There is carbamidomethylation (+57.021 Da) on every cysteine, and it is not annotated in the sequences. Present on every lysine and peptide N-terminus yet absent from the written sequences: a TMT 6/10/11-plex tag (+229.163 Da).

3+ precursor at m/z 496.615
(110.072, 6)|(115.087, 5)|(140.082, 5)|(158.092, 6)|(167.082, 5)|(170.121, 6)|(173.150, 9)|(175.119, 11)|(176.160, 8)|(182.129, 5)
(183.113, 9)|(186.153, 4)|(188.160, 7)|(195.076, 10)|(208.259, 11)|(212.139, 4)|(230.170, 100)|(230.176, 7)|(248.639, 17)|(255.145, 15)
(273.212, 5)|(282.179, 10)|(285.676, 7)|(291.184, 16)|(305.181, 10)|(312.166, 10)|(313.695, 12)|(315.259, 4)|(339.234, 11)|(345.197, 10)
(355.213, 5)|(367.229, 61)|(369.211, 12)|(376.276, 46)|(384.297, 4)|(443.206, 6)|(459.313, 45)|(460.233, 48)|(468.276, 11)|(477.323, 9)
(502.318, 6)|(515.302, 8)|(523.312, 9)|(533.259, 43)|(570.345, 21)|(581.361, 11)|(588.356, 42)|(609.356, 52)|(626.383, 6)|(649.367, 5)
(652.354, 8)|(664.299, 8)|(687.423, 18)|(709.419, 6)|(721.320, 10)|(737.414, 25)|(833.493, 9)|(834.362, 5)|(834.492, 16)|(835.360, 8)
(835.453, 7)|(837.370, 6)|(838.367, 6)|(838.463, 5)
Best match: HELQVEM[+15.9949]K
Chance of being right: 99%
Mods: oxidation on M7; Molecular formula: C59[13C]8H112N14[15N]2O19S; Protein: Protein diaphanous homolog 1 (DIAPH1, O60610); Location: 496-503; Taxon: Homo sapiens; Neutral mass: 1486.823 Da; Order not shown by the fragments: none
Annotated peaks:
mz,ion
110.07,imm H
230.17,tag ion
248.64,b2++
305.18,b3++
339.23,a1
367.23,b1
369.21,b4++
376.28,y1
459.31,y2-CH4SO
468.28,a2
523.31,y2
581.36,a3
588.36,y3-CH4SO
609.36,b3
652.35,y3
687.42,y4-CH4SO
709.42,a4
737.41,b4

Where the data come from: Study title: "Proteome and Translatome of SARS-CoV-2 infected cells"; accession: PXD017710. The analysed material came from Homo sapiens. Sample conditions: run type: fraction series; material: cells; fraction: 3. Protein digestion was performed with trypsin. MS/MS on Q Exactive HF, fragmentation by HCD.